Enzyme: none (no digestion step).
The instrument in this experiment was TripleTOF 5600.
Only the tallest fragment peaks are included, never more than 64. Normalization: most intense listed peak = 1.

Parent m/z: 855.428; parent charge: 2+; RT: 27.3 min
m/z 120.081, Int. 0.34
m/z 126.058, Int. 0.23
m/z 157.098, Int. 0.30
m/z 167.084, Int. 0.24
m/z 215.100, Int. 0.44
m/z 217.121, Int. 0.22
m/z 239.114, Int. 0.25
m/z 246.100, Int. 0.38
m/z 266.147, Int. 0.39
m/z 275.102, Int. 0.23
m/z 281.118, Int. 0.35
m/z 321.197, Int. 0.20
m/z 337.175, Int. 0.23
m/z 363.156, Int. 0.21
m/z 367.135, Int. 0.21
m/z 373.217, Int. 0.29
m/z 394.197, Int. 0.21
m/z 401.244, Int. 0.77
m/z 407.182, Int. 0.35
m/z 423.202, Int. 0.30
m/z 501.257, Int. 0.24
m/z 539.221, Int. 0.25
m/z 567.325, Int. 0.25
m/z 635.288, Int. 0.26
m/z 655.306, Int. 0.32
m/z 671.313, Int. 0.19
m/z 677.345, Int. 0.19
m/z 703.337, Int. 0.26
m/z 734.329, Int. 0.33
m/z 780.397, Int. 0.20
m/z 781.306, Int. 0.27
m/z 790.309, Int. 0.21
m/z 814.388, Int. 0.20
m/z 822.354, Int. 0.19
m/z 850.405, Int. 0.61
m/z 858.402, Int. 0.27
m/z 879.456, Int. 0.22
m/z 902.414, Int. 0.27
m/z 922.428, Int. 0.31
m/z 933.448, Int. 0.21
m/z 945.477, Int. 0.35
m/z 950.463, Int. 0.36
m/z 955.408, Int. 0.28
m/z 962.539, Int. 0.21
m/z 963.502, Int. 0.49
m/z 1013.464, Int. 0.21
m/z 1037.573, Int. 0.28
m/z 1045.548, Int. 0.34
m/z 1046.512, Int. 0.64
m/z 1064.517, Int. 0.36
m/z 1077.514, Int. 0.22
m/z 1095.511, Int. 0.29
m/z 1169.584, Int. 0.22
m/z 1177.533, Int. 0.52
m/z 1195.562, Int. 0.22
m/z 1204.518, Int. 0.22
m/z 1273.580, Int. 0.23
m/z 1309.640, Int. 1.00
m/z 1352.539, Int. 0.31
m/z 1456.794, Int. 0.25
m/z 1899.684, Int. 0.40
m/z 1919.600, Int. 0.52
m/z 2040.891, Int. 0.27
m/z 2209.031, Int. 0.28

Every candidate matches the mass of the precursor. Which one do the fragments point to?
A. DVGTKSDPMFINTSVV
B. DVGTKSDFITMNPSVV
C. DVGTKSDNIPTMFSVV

Choice B, DVGTKSDFITMNPSVV. The number of matched b and y ions is 3 for A, 10 for B and 4 for C.

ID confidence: firm
Peak assignments:
401.24: y4
215.10: b2
501.26: b5
703.34: b7
850.41: b8
963.50: b9
1064.52: b10
1195.56: b11
1309.64: b12
655.31: b12++
945.48: b9-H2O
1046.51: b10-H2O
1177.53: b11-H2O
120.08: immonium F